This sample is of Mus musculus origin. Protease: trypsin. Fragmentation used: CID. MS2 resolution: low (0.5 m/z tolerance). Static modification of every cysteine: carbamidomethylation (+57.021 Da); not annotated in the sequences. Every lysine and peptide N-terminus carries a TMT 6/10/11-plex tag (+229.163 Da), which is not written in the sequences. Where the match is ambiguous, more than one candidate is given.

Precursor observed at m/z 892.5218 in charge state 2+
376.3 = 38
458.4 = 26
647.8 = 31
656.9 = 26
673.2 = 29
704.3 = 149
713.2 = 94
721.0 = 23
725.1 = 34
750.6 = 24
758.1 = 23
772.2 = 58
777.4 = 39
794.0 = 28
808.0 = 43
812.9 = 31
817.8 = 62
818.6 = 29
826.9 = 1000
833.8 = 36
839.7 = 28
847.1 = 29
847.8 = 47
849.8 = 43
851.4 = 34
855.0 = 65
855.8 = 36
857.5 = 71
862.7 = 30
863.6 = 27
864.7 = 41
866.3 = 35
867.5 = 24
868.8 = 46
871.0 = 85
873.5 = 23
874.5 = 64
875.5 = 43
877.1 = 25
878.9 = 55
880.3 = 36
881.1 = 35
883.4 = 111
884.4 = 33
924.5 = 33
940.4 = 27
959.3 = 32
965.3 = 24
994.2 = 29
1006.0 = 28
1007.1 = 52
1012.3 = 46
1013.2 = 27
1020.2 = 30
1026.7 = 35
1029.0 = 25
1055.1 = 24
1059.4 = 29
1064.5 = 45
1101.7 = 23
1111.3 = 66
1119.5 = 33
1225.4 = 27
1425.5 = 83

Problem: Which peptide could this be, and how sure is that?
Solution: VEPAVSSIVNSIQVL (99%)

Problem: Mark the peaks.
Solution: 673.2 y6 | 772.2 y7 | 1059.4 y10 | 725.1 b5 | 1012.3 b8 | 1111.3 b9 | 1225.4 b10 | 1425.5 b12 | 883.4 precursor-H2O++ | 1013.2 b8 13C

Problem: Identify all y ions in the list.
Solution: y6, y7 and y10.

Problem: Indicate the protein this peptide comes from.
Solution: Ribosome-binding protein 1 (Rrbp1, Q99PL5), residues 149 to 163.

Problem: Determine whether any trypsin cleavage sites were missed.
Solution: Zero missed sites.